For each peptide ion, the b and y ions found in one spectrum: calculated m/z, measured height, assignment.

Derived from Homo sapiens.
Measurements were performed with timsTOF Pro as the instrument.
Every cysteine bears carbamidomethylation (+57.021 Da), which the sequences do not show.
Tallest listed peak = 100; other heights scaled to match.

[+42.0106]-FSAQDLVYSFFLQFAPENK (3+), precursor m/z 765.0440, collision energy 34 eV
909.4590 [100] y15^2+
745.8694 [90] y12^2+
795.4036 [75] y13^2+
1009.0069 [57] y17^2+
1490.7314 [53] y12

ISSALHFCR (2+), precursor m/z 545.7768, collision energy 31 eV
619.2769 [100] y4
482.2180 [75] y3
732.3610 [74] y5
803.3981 [48] y6
359.1925 [38] b4
890.4301 [31] y7
977.4622 [30] y8
335.1496 [26] y2
472.2766 [26] b5
609.3355 [12] b6

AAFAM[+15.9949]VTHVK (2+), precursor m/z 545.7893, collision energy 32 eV
948.4971 [100] y8
290.1499 [92] b3
484.2878 [89] y4
583.3562 [77] y5
1019.5342 [74] y9
607.2908 [73] b6
801.4287 [73] y7
383.2401 [64] y3
708.3385 [48] b7
730.3916 [35] y6

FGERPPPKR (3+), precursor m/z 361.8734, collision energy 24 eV
468.7723 [100] y8^2+
594.3722 [57] y5
490.2408 [54] b4
297.6897 [52] y5^2+
497.3195 [34] y4
440.2616 [25] y7^2+
400.2667 [7] y3